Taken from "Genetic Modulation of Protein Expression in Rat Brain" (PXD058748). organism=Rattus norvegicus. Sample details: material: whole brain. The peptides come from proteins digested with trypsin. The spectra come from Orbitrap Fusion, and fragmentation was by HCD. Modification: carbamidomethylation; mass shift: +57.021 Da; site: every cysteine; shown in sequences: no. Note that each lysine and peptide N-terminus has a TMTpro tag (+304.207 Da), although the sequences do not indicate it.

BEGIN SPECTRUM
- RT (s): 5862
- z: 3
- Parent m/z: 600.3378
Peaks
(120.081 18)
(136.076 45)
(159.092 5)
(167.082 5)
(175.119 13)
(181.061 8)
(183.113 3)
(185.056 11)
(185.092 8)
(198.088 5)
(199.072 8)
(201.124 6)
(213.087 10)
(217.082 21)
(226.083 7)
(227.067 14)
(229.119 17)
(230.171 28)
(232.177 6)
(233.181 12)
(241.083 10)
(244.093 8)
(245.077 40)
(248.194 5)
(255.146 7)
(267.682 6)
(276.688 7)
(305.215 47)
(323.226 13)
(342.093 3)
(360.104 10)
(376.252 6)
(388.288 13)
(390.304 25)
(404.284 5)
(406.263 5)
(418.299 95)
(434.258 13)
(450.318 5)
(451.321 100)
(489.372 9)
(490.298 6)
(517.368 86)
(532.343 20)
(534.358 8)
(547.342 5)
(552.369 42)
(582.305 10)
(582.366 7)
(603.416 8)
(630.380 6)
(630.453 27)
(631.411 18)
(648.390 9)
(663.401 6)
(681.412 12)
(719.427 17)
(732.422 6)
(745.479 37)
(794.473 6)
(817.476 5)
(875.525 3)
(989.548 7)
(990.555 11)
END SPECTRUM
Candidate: LVLDEDEETK - confident
PTMs: only the fixed ones | Chemical formula: C66[13C]14H133N13[15N]4O28 | Theoretical neutral mass: 1797.9857 Da | Precursor error: +3.3 ppm | Matched intensity: 60% | Cleavages seen: 8 of 9 | From protein: Transcriptional regulator ATRX (Atrx, A0A8I6GFB1) | Taxon: Rattus norvegicus
What each peak is: 451.32 is y1, 418.30 is b1, 517.37 is b2, 305.22 is tag ion, 552.37 is y2, 245.08 is internal DE, 745.48 is b4, 630.45 is b3, 390.30 is a1, 217.08 is internal DE-CO, 229.12 is internal LD, 227.07 is internal DE-H2O, 681.41 is y3, 360.10 is internal DED, 489.37 is a2, 534.36 is y2-H2O, 989.55 is b6, 276.69 is y2++, 663.40 is y3-H2O, 201.12 is internal LD-CO, 267.68 is y2-H2O++, 342.09 is internal DED-H2O